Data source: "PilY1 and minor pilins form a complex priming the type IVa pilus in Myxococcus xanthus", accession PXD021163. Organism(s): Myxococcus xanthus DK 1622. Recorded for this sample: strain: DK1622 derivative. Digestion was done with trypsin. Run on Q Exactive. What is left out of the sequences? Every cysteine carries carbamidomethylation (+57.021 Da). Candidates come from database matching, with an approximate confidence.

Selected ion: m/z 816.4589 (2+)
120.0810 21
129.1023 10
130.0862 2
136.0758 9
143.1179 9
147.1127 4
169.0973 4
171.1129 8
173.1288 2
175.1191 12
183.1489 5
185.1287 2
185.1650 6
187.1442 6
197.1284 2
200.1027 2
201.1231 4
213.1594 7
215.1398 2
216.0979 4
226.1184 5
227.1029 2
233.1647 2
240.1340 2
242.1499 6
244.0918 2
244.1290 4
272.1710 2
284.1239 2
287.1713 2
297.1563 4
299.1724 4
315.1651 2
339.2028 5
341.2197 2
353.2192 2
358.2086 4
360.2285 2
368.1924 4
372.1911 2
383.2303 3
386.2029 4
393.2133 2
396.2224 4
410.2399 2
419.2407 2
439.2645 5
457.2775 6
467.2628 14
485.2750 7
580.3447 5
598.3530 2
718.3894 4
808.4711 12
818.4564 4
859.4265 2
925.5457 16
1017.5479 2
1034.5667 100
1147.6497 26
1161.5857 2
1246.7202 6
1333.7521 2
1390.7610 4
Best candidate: GLAGSVIPEPLFLYR
Match confidence: confident, 99%
Error: -3.1 ppm
Intensity explained: 72%
Cleavages seen: 8 of 14
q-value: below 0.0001
Taxon: Myxococcus xanthus
Measured neutral mass: 1630.903 Da
Order not fixed by the main ion series: G1-L2, P8-E9, P10-Y14
Peak labels:
175.1191,y1+ +R
808.4711,y6+
1034.5667,y8+ +PE
1147.6497,y9+ +I
1246.7202,y10+ +V
1333.7521,y11+ +S
1390.7610,y12+ +G
171.1129,b2+ +GL
242.1499,b3+ +A
299.1724,b4+ +G
386.2029,b5+ +S
485.2750,b6+ +V
598.3530,b7+ +I
1017.5479,y8-NH3+
368.1924,b5-H2O+
467.2628,b6-H2O+
580.3447,b7-H2O+
143.1179,a2+
358.2086,a5+
457.2775,a6+
185.1287,int LA
185.1650,int VI-CO
213.1594,int VI
216.0979,int AGS
226.1184,int GSV-H2O
227.1029,int PE
244.1290,int GSV
315.1651,int AGSV
120.0810,imm F
136.0758,imm Y